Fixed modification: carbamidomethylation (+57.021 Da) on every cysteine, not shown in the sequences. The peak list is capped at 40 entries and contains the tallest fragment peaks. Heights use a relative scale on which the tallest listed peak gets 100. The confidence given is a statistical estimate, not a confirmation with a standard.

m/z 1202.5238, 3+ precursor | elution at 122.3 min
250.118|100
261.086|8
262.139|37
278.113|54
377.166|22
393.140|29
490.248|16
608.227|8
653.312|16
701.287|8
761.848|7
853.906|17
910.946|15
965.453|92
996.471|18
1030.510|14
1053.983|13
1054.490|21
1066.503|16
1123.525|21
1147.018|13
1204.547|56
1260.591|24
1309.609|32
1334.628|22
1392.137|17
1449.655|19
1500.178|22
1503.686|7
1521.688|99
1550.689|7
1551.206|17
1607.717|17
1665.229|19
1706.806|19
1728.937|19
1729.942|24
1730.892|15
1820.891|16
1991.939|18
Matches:
- NYDNTTDDFINWDGDIGKPDWGTPSQYIDDK, secure
Modifications: none | Precursor mass error: -1.3 ppm | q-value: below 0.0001 | Neutral mass: 3604.550 Da
Annotation:
ion	m/z
y2+	262.139
y3+	377.166
y4+	490.248
y5+	653.312
y8+	965.453
y9+	1066.503
y10+	1123.525
y11+	1309.609
y13+	1521.688
y15+	1706.806
y15++	853.906
y18+	1991.939
y18++	996.471
y19++	1053.983
y20++	1147.018
y22++	1260.591
b2+	278.113
b3+	393.140
b5+	608.227
y13-H2O+	1503.686
b2-NH3+	261.086
a2+	250.118
y19++ iso1	1054.490

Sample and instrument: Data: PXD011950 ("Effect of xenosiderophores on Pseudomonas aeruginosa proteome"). Organism of origin: Pseudomonas aeruginosa PAO1. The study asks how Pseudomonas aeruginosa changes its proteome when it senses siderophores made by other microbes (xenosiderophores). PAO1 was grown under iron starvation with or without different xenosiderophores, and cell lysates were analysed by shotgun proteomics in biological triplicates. Enzyme used for proteolysis: trypsin. MS/MS acquired on Q Exactive.